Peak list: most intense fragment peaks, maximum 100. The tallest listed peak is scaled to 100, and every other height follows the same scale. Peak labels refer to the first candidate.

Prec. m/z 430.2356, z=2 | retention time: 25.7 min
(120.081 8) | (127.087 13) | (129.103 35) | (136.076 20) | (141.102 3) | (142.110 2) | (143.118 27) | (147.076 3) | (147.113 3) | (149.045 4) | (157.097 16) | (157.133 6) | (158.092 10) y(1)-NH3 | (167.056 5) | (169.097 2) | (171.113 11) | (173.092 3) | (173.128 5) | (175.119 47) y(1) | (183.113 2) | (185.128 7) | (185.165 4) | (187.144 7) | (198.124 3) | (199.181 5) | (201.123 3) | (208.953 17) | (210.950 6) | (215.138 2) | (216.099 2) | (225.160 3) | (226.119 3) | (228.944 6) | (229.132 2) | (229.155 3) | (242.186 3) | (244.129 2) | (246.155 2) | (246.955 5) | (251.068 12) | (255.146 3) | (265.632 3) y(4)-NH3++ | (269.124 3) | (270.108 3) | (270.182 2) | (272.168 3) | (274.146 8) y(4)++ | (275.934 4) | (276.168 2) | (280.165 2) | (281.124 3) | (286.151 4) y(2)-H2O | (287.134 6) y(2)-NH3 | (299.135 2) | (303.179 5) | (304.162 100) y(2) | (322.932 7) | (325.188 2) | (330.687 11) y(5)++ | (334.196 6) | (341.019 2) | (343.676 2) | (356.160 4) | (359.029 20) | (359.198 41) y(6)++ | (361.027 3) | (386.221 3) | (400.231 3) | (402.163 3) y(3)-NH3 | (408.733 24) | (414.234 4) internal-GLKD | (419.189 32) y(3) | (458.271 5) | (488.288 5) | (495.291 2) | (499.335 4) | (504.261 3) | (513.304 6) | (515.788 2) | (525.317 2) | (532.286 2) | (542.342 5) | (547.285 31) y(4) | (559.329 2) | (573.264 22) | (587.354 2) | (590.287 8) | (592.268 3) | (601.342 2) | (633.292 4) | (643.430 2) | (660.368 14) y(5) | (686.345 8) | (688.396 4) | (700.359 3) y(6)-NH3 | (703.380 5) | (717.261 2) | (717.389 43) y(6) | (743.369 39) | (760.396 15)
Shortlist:
1. [Carbamyl]-VGLKDER (0.45)
2. AAGLKDER (0.20)
3. VGLK[Carbamyl]DER (0.20)
4. something else (0.15)

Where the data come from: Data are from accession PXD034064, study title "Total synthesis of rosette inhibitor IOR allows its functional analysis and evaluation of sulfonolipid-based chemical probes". The protease used was trypsin.